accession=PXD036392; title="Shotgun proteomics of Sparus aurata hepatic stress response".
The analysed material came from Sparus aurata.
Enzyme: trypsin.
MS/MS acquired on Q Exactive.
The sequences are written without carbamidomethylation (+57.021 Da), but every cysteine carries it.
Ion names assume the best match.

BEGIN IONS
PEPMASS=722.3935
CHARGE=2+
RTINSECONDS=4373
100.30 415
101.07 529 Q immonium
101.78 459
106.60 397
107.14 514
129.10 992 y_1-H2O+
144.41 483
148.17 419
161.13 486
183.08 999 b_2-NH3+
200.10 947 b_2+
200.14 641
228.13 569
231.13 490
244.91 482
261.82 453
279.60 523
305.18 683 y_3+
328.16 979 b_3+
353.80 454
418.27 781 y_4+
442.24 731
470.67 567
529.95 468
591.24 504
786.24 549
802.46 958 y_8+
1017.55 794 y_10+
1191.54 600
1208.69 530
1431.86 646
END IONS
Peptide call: AQQVSQGLDVLTGK (probable, 90%)
Formula: C61H106N18O22
Intensity explained: 40%
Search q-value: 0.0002
Protein match: Vinculin (VCL, A0A671YIS2)
Neutral mass: 1442.772 Da